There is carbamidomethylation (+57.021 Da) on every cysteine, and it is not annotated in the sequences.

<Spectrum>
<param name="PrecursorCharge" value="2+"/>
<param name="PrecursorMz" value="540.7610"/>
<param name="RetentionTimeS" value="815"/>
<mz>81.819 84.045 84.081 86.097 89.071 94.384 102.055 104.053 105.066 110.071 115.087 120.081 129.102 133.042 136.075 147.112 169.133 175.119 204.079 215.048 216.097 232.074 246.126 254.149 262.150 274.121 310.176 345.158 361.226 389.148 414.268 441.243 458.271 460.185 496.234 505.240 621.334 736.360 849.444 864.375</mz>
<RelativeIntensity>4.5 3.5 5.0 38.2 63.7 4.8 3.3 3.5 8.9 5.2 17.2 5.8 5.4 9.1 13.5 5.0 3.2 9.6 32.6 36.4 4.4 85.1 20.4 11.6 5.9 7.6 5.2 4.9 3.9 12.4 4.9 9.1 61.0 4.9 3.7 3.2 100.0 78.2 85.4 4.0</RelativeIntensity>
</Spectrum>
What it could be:
#1 ACLDYPVSR (near certain)
Mods: only the fixed ones; Calculated mass: 1079.5070 Da; Cleavages seen: 7 of 8; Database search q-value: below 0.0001; Neutral mass: 1079.507 Da; Stretches of unproven order: P6-V7
Fragment ions: imm. L/I = 86.097 | imm. C(cam) = 133.042 | imm. Y = 136.075 | y1 = 175.119 | a2 = 204.079 | b2 = 232.074 | int(CL-CO) = 246.126 | y2 = 262.150 | int(CL) = 274.121 | b3 = 345.158 | int(CLD) = 389.148 | y4-NH3 = 441.243 | y4 = 458.271 | b4 = 460.185 | y8-H2O++ = 496.234 | y8++ = 505.240 | y5 = 621.334 | y6 = 736.360 | y7 = 849.444

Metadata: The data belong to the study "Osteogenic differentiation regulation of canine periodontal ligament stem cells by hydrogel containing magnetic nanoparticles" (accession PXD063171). The biological material was derived from Canis lupus lupus. Proteins were proteolysed with trypsin. Note that the instrument was Q Exactive.